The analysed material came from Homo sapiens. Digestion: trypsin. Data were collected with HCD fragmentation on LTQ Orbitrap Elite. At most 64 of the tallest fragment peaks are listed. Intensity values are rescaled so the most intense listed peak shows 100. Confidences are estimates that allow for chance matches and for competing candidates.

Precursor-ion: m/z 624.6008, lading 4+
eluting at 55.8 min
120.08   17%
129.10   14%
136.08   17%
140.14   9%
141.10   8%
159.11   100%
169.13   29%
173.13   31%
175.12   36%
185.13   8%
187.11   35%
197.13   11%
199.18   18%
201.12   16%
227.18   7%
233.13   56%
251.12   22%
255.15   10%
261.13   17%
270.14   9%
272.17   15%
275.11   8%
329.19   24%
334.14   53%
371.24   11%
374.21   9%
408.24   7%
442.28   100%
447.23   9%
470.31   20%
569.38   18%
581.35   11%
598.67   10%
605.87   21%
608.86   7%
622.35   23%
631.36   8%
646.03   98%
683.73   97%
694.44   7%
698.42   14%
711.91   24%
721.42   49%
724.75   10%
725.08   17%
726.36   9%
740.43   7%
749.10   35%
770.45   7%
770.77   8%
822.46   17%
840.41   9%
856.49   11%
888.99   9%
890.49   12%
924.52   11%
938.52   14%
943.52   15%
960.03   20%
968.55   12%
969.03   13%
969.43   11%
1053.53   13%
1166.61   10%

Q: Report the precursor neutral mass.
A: A neutral mass of 2494.374 Da follows from (m/z − 1.00728) × 4.

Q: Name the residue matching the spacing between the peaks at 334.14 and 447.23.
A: The spacing comes out at 113.09. That corresponds to leucine or isoleucine (L/I), residue mass 113.08.

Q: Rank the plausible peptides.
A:
1. SVM[Oxidation]IIAATNRPDVLDTALLRPGR (99%)

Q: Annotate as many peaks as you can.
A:
175.12 y1
329.19 y3
442.28 y8^2
605.87 y11^2
711.91 y13^2
598.67 y16^3
622.35 y17^3
968.55 y18^2
646.03 y18^3
683.73 y19^3
721.42 y20^3
187.11 b2
334.14 b3
447.23 b4
581.35 y5-17
694.44 y6-17
888.99 y16-17^2
924.52 y17-17^2
960.03 y18-17^2
270.14 b3-64
159.11 a2
185.13 IA internal
199.18 II-28 internal
227.18 II internal
233.13 M[Oxidation]I-28 internal
261.13 M[Oxidation]I internal
374.21 M[Oxidation]II internal

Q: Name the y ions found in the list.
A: y1, y3, y8, y11, y13, y16, y17, y18, y19 and y20.